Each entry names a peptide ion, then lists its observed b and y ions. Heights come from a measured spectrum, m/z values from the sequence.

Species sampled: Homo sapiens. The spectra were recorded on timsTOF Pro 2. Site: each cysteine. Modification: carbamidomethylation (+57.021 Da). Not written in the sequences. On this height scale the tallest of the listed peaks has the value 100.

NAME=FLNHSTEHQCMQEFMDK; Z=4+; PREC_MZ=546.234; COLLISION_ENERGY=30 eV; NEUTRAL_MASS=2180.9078
# Peak m/z	relative abundance	assignment
261.160	20	b2
262.140	28	y2
375.203	28	b3
393.180	96	y3
483.725	52	b8++
512.262	13	b4
540.249	76	y4
547.754	100	b9++
599.294	26	b5
627.770	94	b10++
669.291	36	y5
693.290	19	b11++
700.341	16	b6
757.319	28	b12++
797.350	25	y6
821.840	27	b13++
829.384	22	b7
895.375	18	b14++
904.363	24	y14++
928.390	14	y7
966.443	35	b8
1088.421	19	y8
1216.479	12	y9

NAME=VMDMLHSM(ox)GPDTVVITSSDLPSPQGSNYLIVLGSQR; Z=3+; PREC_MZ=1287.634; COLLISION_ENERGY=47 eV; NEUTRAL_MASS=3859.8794
# Peak m/z	relative abundance	assignment
447.231	47	y4
560.315	54	y5
659.383	74	y6
715.809	98	b13++
766.415	78	y14++
772.468	48	y7
821.885	53	b15++
858.457	79	y16++
885.552	49	y8
914.999	44	y17++
1016.029	81	y19++
1016.955	67	b19++
1048.615	54	y9
1165.539	100	b22++
1278.095	51	b24++

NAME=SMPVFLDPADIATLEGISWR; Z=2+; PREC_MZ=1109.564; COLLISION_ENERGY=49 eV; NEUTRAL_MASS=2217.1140
# Peak m/z	relative abundance	assignment
415.201	100	b4
448.230	83	y3
562.269	62	b5
618.336	56	y5
675.353	78	b6
747.378	64	y6
860.462	12	y7
958.470	69	b9
1032.547	97	y9
1145.631	62	y10
1257.618	72	b12

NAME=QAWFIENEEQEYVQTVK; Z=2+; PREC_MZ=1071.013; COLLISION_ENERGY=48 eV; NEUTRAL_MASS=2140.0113
# Peak m/z	relative abundance	assignment
246.181	16	y2
347.229	48	y3
386.182	100	b3
475.287	75	y4
533.251	31	b4
574.356	30	y5
646.335	78	b5
737.419	41	y6
775.377	45	b6
866.462	30	y7
889.420	25	b7
994.520	22	y8
1018.463	19	b8
1123.563	64	y9
1147.505	20	b9
1252.606	10	y10
1275.564	15	b10
1366.649	29	y11
1495.691	31	y12
1567.670	15	b12
1608.775	2	y13
1666.738	12	b13

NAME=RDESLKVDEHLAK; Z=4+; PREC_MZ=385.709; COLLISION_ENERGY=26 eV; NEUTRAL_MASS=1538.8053
# Peak m/z	relative abundance	assignment
218.150	53	y2
331.234	47	y3
401.178	51	b3
414.732	84	b7++
468.293	53	y4
472.246	7	b8++
488.210	66	b4
536.767	55	b9++
597.336	42	y5
601.294	88	b5
605.297	100	b10++
712.362	47	y6
729.389	39	b6
811.431	46	y7
828.457	39	b7

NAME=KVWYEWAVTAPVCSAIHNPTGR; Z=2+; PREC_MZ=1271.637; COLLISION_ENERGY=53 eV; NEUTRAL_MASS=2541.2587
# Peak m/z	relative abundance	assignment
430.241	86	y4
577.313	12	b4
706.356	57	b5
892.435	100	b6
952.496	49	y9
963.472	30	b7
1308.648	79	y12

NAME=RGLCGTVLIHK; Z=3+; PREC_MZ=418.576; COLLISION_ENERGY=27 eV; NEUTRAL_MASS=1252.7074
# Peak m/z	relative abundance	assignment
214.130	24	b2
255.674	36	y4++
284.172	68	y2
327.214	68	b3
397.256	75	y3
487.245	21	b4
510.340	63	y4
544.266	46	b5
554.308	32	b10++
609.408	23	y5
645.314	100	b6
710.456	26	y6
744.382	27	b7
767.477	35	y7
857.466	18	b8
927.508	21	y8

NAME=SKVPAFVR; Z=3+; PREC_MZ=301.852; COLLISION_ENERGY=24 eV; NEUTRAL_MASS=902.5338
# Peak m/z	relative abundance	assignment
274.187	70	y2
315.203	100	b3
412.255	50	b4
421.256	50	y3
483.293	64	b5
492.293	62	y4
589.346	35	y5

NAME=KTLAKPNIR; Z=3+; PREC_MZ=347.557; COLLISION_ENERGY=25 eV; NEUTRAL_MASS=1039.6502
# Peak m/z	relative abundance	assignment
349.719	68	y6++
402.246	39	y3
406.261	77	y7++
456.785	38	y8++
499.299	100	y4
627.394	39	y5
698.431	84	y6
811.515	31	y7

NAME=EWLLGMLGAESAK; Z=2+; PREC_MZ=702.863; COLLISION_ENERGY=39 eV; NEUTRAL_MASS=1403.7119
# Peak m/z	relative abundance	assignment
305.182	15	y3
316.129	23	b2
429.213	22	b3
434.225	7	y4
505.262	10	y5
542.297	10	b4
562.283	28	y6
599.319	11	b5
675.367	40	y7
730.359	8	b6
806.408	15	y8
863.429	100	y9
976.513	65	y10
1089.597	23	y11
1275.677	3	y12